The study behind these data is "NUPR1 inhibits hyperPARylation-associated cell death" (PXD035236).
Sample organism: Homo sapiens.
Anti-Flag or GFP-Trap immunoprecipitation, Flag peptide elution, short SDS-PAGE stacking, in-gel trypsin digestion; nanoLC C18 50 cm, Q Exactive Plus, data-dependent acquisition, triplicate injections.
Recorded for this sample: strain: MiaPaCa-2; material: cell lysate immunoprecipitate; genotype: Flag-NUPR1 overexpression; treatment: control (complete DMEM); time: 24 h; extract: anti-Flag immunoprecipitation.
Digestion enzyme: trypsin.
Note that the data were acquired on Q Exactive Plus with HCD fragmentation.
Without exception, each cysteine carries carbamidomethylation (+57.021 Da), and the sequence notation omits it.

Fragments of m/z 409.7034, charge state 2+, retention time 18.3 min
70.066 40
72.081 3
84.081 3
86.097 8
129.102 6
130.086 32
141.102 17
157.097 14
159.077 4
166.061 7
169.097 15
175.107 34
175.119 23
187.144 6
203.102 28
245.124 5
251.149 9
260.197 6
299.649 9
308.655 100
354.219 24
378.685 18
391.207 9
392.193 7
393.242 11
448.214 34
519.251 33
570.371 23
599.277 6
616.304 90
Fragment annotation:
175.119  y1
448.214  y4
519.251  y5
616.304  y6
308.655  y6^2
203.102  b2
599.277  y6-NH3
299.649  y6-H2O^2
175.107  a2
141.102  internal-PA-CO
159.077  internal-AS
169.097  internal-PA
70.066  imm. P
Peptide candidates: {"TTPASGER": "high, 99%"}
Modified residues: none
Theoretical neutral mass: 817.3930 Da
Matched intensity: 69%
Source protein: Nucleoprotein TPR (TPR, P12270)
Protein positions: 1649-1656
Protein's organism: Homo sapiens